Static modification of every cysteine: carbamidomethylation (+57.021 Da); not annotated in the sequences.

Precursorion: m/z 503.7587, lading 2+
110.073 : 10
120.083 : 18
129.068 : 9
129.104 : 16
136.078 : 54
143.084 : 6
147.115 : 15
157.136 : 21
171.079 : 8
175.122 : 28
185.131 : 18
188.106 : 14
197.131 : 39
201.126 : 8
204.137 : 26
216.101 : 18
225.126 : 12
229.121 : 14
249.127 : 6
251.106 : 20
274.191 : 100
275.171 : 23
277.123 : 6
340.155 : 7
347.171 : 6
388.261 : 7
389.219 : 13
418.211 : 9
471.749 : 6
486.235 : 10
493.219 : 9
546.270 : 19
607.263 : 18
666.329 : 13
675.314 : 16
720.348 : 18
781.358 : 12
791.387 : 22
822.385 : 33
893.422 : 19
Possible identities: {"IAFEQAGDR": "99%"}
Modified residues: none | Mass error: +14.8 ppm | Explained intensity: 26% | Backbone bonds with an ion: 7 of 8 | Protein match: Bifunctional purine biosynthesis protein PurH (purH, A0A2X0QCJ1) | Residues: 442-450 | Species: Brochothrix thermosphacta | Residues whose order the peaks leave open: G7-D8
Marked peaks: 120.083 immonium F | 157.136 a2 | 175.122 y1 | 185.131 b2 | 347.171 y3 | 418.211 y4 | 546.270 y5 | 675.314 y6 | 822.385 y7 | 893.422 y8

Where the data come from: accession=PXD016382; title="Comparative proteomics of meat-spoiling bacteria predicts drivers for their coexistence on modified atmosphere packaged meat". Sample details: material: bacterial cells; medium: meat simulation medium; time: exponential growth phase. Digestion was done with trypsin. Instrument: Q Exactive HF-X; fragmentation: HCD.